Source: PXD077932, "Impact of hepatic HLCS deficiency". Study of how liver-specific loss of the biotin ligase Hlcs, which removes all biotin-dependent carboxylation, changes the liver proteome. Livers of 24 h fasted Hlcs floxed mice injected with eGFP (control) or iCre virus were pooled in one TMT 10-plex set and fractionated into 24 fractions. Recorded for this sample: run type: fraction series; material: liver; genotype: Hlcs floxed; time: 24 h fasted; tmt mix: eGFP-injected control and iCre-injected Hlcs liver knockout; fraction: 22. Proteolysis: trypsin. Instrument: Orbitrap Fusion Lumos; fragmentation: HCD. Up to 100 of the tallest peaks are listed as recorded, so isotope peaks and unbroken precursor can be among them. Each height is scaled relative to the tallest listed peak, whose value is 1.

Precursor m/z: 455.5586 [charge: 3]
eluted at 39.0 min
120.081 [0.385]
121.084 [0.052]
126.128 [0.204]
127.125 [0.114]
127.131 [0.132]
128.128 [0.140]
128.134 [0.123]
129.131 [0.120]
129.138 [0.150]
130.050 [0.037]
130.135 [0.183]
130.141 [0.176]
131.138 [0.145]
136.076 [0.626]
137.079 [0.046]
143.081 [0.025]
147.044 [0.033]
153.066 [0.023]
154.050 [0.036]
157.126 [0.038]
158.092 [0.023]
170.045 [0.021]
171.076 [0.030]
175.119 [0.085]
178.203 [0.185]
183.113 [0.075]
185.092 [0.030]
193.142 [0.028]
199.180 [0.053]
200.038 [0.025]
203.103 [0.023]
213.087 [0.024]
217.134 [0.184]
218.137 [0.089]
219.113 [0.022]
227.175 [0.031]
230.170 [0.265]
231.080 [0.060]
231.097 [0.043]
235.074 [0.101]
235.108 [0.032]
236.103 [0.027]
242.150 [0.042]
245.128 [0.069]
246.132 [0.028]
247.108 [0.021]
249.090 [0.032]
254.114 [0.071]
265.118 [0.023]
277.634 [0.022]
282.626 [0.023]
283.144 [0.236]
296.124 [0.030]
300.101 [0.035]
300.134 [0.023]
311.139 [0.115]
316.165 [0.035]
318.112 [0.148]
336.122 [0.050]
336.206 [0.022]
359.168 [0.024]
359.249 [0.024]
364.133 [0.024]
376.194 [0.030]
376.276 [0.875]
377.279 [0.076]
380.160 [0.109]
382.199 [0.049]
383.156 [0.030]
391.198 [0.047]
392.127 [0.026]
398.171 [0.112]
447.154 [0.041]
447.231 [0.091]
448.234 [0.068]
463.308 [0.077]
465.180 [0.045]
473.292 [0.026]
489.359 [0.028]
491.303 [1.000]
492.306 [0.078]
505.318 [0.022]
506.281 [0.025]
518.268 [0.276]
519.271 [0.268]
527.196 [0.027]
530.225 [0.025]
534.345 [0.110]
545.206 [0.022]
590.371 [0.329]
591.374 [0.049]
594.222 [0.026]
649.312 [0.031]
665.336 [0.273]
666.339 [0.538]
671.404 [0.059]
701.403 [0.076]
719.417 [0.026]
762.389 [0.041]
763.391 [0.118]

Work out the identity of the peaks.
120.08 = F immonium, 121.08 = F immonium+i, 126.13 = reporter, 127.13 = reporter, 127.13 = reporter, 128.13 = reporter, 128.13 = reporter, 129.13 = reporter, 129.14 = reporter, 130.14 = reporter, 130.14 = reporter, 131.14 = reporter, 136.08 = Y immonium, 137.08 = Y immonium+i, 203.10 = TE-CO internal, 213.09 = TE-H2O internal, 230.17 = intact tag, 231.08 = M(+15.99)T-H2O internal, 231.10 = TE internal, 235.07 = SM(+15.99) internal, 235.11 = FS internal, 249.09 = M(+15.99)T internal, 283.14 = a2, 311.14 = b2, 318.11 = SM(+15.99)T-H2O internal, 336.12 = SM(+15.99)T internal, 359.25 = y1-NH3, 376.28 = y1, 377.28 = y1+i, 380.16 = b3-H2O, 398.17 = b3, 473.29 = y2-H2O, 491.30 = y2, 492.31 = y2+i, 527.20 = b4-H2O, 545.21 = b4, 590.37 = y3, 591.37 = y3+i, 701.40 = y4-H2O, 719.42 = y4

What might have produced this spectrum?
YFSM(+15.99)TEVDK(+229.16)
Match confidence: firm
Also possible: none in contention

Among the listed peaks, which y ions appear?
y1, y2, y3 and y4.